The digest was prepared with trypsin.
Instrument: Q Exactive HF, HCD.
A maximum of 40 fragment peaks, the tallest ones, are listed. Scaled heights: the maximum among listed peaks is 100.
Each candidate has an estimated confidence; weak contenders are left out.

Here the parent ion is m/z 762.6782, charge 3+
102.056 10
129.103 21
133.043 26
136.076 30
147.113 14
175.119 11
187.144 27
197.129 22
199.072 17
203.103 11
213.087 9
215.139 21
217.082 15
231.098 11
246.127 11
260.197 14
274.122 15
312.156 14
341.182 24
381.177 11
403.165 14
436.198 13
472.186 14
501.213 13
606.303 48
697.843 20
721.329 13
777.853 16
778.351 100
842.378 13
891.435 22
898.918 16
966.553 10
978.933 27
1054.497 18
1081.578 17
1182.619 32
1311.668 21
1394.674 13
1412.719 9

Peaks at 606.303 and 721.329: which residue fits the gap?
The difference is 115.026, which corresponds to aspartate (D), residue mass 115.027.

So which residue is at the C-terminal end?
R, that is, arginine.

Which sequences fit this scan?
{"ESIC(+57.02)LEC(+57.02)PDKYIGDGITC(+57.02)R": 0.99}

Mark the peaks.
[(778.351, "y7"), (606.303, "y5"), (136.076, "imm. Y"), (187.144, "int IT-CO"), (978.933, "y16^2"), (133.043, "imm. C(cam)"), (341.182, "int PDK"), (891.435, "y8"), (197.129, "int IT-H2O"), (215.139, "int IT"), (697.843, "y12^2"), (1054.497, "y9"), (199.072, "b2-H2O"), (898.918, "y15^2"), (777.853, "y13^2"), (217.082, "b2"), (274.122, "int IC(+57.02)"), (403.165, "int C(+57.02)LE"), (312.156, "b3-H2O"), (472.186, "b4-H2O"), (721.329, "y6"), (501.213, "int C(+57.02)PDK"), (1394.674, "y12"), (436.198, "y3"), (842.378, "y14^2"), (175.119, "y1"), (246.127, "int IC(+57.02)-CO"), (102.056, "a1"), (213.087, "int PD")]

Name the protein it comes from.
Deleted in malignant brain tumors 1 protein-like (LOC116299620, A0A6P8IDD0, Actinia tenebrosa), residues 1471 to 1489.

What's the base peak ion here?
m/z 778.351 is identified as y7, representing the last 7 residues (GDGITCR), charge 1+.